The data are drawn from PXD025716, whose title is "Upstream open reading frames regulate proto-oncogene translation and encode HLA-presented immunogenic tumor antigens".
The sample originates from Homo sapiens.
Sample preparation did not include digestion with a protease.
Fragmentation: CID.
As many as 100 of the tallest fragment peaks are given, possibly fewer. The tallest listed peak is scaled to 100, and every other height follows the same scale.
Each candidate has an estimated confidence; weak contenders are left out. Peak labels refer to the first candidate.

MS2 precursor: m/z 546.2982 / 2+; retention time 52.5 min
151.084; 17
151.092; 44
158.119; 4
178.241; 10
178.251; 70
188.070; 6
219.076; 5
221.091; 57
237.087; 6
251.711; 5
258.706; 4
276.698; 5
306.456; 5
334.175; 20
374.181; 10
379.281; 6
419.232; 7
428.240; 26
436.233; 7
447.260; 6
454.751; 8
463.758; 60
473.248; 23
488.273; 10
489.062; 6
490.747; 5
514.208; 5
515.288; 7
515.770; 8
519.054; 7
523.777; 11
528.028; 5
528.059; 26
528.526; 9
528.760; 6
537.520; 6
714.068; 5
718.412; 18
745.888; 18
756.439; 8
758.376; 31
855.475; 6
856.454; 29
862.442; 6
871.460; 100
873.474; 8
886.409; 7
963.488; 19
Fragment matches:
- b8(2+), 463.758
- b7(2+), 428.240
- y4, 473.248
- y8, 963.488
- b6, 718.412
- y3, 374.181
- b8-H2O(2+), 454.751
- b7-H2O(2+), 419.232
- y7, 862.442
- b7, 855.475
Interpretation: KTELFVHAF (99%)
PTMs: none | Elemental formula: C53H78N12O13 | Calculated mass: 1090.5811 Da | Precursor error: +0.7 ppm | Intensity explained: 23% | Backbone bonds with an ion: 6 of 8 | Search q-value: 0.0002 | Source protein: Inositol polyphosphate 4-phosphatase type II (INPP4B, O15327) | Location: 453-461 | Precursor neutral mass: 1090.582 Da